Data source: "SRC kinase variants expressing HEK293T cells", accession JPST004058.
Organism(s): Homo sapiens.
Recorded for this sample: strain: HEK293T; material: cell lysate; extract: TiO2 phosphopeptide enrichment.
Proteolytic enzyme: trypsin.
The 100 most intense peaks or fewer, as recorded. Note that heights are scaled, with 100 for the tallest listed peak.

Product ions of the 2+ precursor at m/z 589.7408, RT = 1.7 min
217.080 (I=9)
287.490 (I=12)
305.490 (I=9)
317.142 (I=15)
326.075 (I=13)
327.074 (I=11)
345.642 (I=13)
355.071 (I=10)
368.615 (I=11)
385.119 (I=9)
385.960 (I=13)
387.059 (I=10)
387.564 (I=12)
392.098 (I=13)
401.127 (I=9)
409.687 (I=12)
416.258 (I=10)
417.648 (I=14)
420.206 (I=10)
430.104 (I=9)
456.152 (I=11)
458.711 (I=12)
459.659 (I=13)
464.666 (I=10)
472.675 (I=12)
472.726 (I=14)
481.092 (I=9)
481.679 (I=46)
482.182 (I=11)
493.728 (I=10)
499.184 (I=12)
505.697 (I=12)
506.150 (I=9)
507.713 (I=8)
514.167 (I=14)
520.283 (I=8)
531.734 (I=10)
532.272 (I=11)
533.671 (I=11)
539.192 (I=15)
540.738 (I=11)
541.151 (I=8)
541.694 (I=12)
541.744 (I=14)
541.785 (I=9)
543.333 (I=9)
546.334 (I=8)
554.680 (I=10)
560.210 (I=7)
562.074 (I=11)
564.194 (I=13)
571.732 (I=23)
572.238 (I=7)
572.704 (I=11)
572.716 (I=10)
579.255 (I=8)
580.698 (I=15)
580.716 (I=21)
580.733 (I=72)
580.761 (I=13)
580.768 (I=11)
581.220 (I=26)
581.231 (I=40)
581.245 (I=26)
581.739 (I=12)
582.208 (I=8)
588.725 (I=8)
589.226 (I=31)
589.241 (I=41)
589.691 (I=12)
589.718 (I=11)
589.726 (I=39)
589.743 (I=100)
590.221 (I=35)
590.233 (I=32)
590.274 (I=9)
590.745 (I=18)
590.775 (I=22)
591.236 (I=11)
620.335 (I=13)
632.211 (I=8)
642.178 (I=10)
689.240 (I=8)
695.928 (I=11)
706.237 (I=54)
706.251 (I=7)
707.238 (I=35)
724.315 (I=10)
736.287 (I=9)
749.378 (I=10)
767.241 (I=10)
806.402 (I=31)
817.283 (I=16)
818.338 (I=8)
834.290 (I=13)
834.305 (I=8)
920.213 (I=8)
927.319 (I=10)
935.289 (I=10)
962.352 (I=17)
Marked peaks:
| m/z | ion |
|---|---|
| 620.335 | y5 |
| 749.378 | y6 +E |
| 806.402 | y7 +G |
| 430.104 | b3 +EY(ph)G |
| 355.071 | b2-H2O |
| 642.178 | b5-H2O |
| 580.733 | prec-H2O++ |
| 581.220 | prec-NH3++ |
| 589.743 | prec++ |
First choice: EY(ph)GETESKR, probability 90%
Modifications: phosphorylation on Y2
Formula: C45H72N13O22P
Theoretical neutral mass: 1177.4652 Da
Matched intensity: 18%
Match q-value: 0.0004
Protein match: Supervillin (SVIL, O95425)